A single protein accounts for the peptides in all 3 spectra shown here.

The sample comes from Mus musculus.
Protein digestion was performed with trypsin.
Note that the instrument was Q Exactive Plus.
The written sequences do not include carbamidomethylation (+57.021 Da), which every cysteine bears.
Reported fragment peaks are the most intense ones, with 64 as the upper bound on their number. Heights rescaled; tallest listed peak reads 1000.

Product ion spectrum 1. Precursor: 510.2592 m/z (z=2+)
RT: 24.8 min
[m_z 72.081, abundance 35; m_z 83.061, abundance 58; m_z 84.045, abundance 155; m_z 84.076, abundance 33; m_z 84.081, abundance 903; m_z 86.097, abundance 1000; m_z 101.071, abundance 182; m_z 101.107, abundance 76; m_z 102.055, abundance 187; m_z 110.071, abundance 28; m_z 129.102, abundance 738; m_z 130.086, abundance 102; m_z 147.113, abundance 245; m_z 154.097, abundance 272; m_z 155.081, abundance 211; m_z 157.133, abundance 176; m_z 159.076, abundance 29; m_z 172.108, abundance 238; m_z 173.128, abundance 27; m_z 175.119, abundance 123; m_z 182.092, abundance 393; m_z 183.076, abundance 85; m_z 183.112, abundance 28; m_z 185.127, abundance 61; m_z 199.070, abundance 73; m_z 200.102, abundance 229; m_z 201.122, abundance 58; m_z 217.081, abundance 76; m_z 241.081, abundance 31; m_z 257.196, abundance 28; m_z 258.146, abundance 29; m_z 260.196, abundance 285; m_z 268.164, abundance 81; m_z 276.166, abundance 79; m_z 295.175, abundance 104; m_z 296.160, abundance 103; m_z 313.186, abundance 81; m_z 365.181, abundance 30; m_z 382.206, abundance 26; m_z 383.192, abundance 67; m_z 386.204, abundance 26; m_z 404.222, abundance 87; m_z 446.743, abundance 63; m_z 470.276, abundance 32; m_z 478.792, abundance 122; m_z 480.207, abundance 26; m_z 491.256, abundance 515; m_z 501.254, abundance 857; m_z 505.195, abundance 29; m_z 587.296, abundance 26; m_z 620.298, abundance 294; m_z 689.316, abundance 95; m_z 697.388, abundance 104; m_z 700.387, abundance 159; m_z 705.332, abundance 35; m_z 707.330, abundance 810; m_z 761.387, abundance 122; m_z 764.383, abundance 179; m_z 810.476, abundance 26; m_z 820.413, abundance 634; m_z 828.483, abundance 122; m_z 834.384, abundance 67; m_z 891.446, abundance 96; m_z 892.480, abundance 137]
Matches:
- QALSESQTR (99%)
Fragment ions: 86.10 -> immonium L/I; 501.25 -> prec-H2O²⁺; 707.33 -> y6; 820.41 -> y7; 491.26 -> y4; 182.09 -> b2-H2O; 620.30 -> y5; 172.11 -> a2; 200.10 -> b2; 102.06 -> immonium E; 101.07 -> a1; 157.13 -> int(AL-CO); 84.05 -> immonium E-H2O; 175.12 -> y1; 295.18 -> b3-H2O; 296.16 -> b3-NH3; 891.45 -> y8; 689.32 -> y6-H2O; 404.22 -> y3; 183.08 -> b2-NH3; 313.19 -> b3; 276.17 -> y2; 217.08 -> int(SE); 199.07 -> int(SE-H2O); 383.19 -> b4-NH3; 185.13 -> int(AL); 201.12 -> int(LS); 183.11 -> int(LS-H2O); 173.13 -> int(LS-CO); 382.21 -> b4-H2O

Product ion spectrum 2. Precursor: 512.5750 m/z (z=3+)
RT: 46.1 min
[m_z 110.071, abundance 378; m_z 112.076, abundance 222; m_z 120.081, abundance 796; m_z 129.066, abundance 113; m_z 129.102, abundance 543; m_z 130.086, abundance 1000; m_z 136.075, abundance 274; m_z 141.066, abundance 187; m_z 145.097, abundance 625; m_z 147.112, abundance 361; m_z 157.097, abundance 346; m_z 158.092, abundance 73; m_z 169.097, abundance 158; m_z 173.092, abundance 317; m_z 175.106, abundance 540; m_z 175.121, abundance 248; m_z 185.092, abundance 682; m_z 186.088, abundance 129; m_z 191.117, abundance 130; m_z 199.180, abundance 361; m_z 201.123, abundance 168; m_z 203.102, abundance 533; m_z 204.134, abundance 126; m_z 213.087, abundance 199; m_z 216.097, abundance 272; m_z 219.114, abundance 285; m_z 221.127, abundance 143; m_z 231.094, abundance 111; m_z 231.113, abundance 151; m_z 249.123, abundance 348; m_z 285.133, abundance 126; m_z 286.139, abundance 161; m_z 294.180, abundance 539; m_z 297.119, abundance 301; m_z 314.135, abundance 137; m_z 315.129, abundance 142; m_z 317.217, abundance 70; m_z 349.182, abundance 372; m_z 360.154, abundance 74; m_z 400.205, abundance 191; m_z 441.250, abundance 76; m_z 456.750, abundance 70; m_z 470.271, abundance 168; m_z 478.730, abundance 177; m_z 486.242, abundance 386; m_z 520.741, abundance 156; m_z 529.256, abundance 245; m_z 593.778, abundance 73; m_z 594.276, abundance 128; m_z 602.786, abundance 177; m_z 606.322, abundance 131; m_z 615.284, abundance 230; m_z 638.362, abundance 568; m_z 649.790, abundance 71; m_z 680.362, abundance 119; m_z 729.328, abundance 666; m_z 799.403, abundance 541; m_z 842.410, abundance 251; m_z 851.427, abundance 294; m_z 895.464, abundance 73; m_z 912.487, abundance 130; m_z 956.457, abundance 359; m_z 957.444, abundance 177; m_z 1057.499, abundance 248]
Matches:
- TTEFTNLNEHSSR (99%)
Fragment ions: 120.08 -> immonium F; 185.09 -> b2-H2O; 729.33 -> y6; 175.11 -> a2; 203.10 -> b2; 486.24 -> y4; 110.07 -> immonium H; 349.18 -> y3; 956.46 -> y8; 842.41 -> y7; 175.12 -> y1; 1057.50 -> y9; 529.26 -> y9²⁺; 615.28 -> y5; 478.73 -> y8²⁺; 602.79 -> y10²⁺; 520.74 -> y9-NH3²⁺; 314.14 -> b3-H2O; 594.28 -> b10²⁺; 158.09 -> y1-NH3; 593.78 -> y10-H2O²⁺

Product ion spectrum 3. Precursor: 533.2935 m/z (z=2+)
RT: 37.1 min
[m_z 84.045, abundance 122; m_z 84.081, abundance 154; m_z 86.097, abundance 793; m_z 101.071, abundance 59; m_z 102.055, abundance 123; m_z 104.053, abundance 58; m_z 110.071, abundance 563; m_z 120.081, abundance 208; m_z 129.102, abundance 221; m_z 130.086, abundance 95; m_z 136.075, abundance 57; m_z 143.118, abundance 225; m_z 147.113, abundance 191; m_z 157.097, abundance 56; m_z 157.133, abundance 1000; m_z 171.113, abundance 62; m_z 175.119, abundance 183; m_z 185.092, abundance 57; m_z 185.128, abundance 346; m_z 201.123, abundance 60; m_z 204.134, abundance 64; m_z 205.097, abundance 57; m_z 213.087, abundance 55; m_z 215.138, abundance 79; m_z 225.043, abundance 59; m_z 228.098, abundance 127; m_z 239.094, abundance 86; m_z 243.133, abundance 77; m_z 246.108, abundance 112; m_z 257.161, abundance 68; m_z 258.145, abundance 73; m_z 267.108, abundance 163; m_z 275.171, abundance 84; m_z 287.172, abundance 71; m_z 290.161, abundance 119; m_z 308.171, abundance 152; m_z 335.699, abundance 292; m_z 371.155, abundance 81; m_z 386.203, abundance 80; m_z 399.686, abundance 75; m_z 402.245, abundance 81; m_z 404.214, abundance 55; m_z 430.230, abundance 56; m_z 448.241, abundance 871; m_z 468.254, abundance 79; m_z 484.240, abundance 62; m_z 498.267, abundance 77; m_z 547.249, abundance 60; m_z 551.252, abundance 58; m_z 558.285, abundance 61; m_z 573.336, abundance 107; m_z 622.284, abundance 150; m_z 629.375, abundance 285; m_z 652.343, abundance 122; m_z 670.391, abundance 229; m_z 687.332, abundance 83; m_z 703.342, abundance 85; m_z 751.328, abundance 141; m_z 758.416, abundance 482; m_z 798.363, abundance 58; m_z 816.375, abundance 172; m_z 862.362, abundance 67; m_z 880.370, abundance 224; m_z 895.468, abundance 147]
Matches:
- AVHENLAGVR (99%)
Fragment ions: 448.24 -> y8²⁺; 86.10 -> immonium L/I; 110.07 -> immonium H; 758.42 -> y7; 629.38 -> y6; 143.12 -> a2; 175.12 -> y1; 308.17 -> b3; 895.47 -> y8; 102.06 -> immonium E; 84.05 -> immonium E-H2O; 290.16 -> b3-H2O; 402.25 -> y4; 257.16 -> y2-NH3; 171.11 -> b2; 551.25 -> b5

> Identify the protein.
Kinesin-like protein KIFC3 (Kifc3, O35231).

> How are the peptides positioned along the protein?
QALSESQTR (268-276), AVHENLAGVR (354-363), TTEFTNLNEHSSR (632-644).

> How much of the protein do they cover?
4% of the sequence (32 out of 824 residues).